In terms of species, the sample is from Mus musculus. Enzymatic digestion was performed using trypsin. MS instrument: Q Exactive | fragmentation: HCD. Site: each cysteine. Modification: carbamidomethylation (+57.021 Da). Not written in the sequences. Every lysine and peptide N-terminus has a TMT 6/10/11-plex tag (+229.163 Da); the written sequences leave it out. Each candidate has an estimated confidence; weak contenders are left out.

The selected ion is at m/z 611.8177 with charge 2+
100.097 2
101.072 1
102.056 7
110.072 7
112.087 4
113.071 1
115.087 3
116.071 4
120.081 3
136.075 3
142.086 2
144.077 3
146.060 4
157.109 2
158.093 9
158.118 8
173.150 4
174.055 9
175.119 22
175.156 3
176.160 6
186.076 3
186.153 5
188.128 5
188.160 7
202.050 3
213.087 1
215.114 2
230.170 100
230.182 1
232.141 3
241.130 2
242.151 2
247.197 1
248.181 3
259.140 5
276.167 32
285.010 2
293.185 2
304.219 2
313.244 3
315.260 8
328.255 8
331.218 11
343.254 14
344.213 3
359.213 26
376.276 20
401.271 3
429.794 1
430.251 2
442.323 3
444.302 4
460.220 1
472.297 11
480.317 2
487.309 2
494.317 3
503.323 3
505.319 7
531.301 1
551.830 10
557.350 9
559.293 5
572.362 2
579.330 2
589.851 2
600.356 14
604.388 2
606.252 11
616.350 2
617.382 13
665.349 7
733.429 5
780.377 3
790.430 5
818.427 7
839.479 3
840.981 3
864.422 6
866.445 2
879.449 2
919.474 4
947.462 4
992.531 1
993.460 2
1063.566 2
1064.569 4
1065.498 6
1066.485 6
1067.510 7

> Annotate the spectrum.
230.170 whole tag | 276.167 y2 | 359.213 b1 | 175.119 y1 | 600.356 b3 | 331.218 a1 | 606.252 y4-NH3 | 472.297 b2 | 158.093 y1-NH3 | 818.427 b4 | 102.056 imm. E | 864.422 y6 | 790.430 a4 | 259.140 y2-NH3 | 919.474 a5 | 947.462 b5 | 444.302 a2 | 112.087 imm. R-NH3 | 572.362 a3 | 157.109 y1-H2O | 101.072 imm. Q | 460.220 internal IQW(+31.99)

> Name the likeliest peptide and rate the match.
{"EIQW(+31.99)ETR": "strong, 90%"}

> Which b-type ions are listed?
b1, b2, b3, b4 and b5.

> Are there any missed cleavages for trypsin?
Zero.

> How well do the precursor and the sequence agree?
Computed m/z 611.8169, giving +1.3 ppm error.

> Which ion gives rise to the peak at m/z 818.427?
m/z 818.427 represents b4, namely the first 4 residues (EIQW), charge 1+.